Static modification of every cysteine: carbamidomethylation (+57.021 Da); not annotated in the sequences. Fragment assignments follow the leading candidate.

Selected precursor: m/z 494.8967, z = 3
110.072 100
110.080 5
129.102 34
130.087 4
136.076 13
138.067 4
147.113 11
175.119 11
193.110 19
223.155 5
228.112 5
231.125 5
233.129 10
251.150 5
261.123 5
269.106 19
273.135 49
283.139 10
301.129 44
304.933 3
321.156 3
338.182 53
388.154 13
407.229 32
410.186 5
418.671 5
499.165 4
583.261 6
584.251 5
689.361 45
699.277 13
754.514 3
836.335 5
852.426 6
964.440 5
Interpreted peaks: [(175.119, "y(1)+"), (338.182, "y(2)+"), (584.251, "y(4)+"), (699.277, "y(5)+"), (836.335, "y(6)+"), (418.671, "y(6)++"), (964.440, "y(7)+"), (269.106, "b(2)+"), (321.156, "y(2)-NH3+"), (388.154, "b(3)-H2O+"), (223.155, "int HL-CO"), (251.150, "int HL"), (110.072, "H immonium"), (136.076, "Y immonium")]
Suggested sequence: HMHLKHDMDYR (confidence 99%)
Modifications: none
Elemental formula: C63H95N21O17S2
Monoisotopic mass: 1481.6656 Da
Share of listed intensity explained: 45%
Cleavages seen: 7 of 10
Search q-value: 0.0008
Protein: Maltase (DPMN_083432, A0A9D3Y8W0)
Residues: 2118-2128
Taxon: Dreissena polymorpha
Probably mixed in: HYPGQPYK, 2+, precursor 495.25. Ions: y(1)+ 147.113, b(2)+ 301.129, y(3)+ 407.229, b(5)+ 583.261, y(6)+ 689.361, y(7)+ 852.426

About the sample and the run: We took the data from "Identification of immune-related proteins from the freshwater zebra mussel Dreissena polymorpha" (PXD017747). Source organism: Dreissena polymorpha. For digestion, trypsin was used. These spectra were measured on Q Exactive HF.